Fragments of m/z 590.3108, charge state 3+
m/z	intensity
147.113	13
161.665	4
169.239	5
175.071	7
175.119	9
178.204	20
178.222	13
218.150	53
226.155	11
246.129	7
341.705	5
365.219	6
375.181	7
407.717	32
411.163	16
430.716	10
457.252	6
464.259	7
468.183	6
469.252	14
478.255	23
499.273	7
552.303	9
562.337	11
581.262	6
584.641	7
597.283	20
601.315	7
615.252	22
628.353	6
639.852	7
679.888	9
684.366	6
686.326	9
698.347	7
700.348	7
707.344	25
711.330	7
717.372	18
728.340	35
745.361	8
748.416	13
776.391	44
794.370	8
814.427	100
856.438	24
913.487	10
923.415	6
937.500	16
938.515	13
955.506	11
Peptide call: DSAHGFLKVPPRMDAK
Match probability: 99%
Other candidates: none in contention
Modifications: none | Formula: C78H125N23O22S | Monoisotopic mass: 1767.9090 Da | Precursor error: +0.9 ppm | Explained intensity: 67% | Bond coverage: 10 of 15 | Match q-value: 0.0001 | Order taken from the database: D1-A3, P11-D14
Peak identities:
| m/z | ion |
|---|---|
| 814.427 | y7 |
| 218.150 | y2 |
| 776.391 | b14++ |
| 728.340 | b7 |
| 407.717 | y7++ |
| 856.438 | b8 |
| 478.255 | b9++ |
| 615.252 | b6 |
| 597.283 | internal-PPRMD |
| 717.372 | y6 |
| 937.500 | b9-H2O |
| 411.163 | b4 |
| 469.252 | b9-H2O++ |
| 147.113 | y1 |
| 748.416 | y13++ |
| 955.506 | b9 |
| 913.487 | y8 |
| 679.888 | y12++ |
| 175.071 | a2 |
| 700.348 | y6-NH3 |
| 584.641 | precursor-NH3+++ |
| 457.252 | y8++ |
| 468.183 | b5 |

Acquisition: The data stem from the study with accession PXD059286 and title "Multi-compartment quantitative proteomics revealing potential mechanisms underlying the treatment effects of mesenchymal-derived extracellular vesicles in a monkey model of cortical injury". The analysed material came from Macaca mulatta. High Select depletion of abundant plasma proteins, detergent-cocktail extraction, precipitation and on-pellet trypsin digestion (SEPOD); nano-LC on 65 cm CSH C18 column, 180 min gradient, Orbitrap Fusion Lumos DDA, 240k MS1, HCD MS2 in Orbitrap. Conditions of this sample: material: depleted plasma; health: cortical injury of primary motor cortex; time: 14 days after injury (before second infusion). Digestion protease: trypsin. Acquisition: HCD on Orbitrap Fusion Lumos.